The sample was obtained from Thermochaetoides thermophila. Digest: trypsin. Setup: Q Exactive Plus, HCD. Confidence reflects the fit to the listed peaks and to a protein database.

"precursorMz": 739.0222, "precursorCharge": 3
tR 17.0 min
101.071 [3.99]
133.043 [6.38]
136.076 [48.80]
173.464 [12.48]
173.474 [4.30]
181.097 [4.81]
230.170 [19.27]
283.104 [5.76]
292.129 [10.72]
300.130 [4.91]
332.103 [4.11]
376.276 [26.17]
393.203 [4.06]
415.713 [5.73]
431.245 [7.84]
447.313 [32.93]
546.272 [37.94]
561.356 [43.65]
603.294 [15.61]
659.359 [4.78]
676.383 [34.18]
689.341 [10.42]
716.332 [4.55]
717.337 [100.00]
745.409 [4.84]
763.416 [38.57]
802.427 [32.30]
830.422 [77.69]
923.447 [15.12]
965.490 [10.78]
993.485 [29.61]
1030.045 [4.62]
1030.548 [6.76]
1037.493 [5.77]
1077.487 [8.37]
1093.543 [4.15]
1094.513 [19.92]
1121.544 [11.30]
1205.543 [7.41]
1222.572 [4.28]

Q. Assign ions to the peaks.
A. 376.276 (y(1) +K[TMT6plex]), 447.313 (y(2) +A), 561.356 (y(3) +N), 676.383 (y(4) +N[Deamidated]), 763.416 (y(5) +S), 923.447 (y(6) +C[Carbamidomethyl]), 1037.493 (y(7) +N), 1094.513 (y(8) +G), 1222.572 (y(9) +Q), 431.245 (b(3) +[TMT6plex]-SGG), 546.272 (b(4) +N[Deamidated]), 603.294 (b(5) +G), 717.337 (b(6) +N), 830.422 (b(7) +I), 993.485 (b(8) +Y), 1121.544 (b(9) +Q), 659.359 (y(4)-17), 745.409 (y(5)-18), 1077.487 (y(8)-17), 1205.543 (y(9)-17), 689.341 (a(6)), 802.427 (a(7)), 965.490 (a(8)), 1093.543 (a(9)), 292.129 (int. YQ), 300.130 (int. QGN), 332.103 (int. GNC[Carbamidomethyl]), 101.071 (immonium Q), 133.043 (immonium C(cam)), 136.076 (immonium Y), 230.170 (intact tag)

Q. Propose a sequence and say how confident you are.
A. [TMT6plex]-SGGN[Deamidated]GNIYQGNC[Carbamidomethyl]SN[Deamidated]NAK[TMT6plex], 95%

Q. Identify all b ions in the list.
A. b3, b4, b5, b6, b7, b8 and b9.